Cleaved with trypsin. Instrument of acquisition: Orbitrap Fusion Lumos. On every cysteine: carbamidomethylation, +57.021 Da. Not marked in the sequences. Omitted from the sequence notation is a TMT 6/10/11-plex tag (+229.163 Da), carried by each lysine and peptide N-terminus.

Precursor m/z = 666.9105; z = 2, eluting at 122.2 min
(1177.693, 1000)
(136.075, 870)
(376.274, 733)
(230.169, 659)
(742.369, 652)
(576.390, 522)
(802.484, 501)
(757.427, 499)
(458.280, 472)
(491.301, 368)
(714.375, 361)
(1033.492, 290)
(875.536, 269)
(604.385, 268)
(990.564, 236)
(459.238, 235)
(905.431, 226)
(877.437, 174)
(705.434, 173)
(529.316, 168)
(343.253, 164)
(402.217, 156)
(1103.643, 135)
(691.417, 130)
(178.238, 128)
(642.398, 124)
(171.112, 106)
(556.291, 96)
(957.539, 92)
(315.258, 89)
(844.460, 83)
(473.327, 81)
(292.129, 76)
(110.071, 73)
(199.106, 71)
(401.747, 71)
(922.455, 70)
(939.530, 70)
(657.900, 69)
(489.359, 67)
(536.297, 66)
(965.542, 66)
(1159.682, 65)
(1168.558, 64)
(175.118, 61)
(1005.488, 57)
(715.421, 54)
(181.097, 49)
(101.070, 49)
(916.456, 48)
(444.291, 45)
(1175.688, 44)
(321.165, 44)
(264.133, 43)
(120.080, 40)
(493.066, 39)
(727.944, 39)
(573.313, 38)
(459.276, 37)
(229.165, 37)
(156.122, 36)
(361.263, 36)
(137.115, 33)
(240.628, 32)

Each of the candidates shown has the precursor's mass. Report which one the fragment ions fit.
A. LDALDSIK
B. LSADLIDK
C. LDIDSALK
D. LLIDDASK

Result: A, LDALDSIK.

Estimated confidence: 99%
Ion assignments: 230.17 whole tag | 315.26 a1 | 343.25 b1 | 376.27 y1 | 458.28 b2 | 459.28 b2 isotope | 489.36 y2 | 529.32 b3 | 576.39 y3 | 642.40 b4 | 657.90 parent-H2O 2+ | 691.42 y4 | 757.43 b5 | 844.46 b6 | 875.54 y6 | 939.53 b7-H2O | 957.54 b7 | 990.56 y7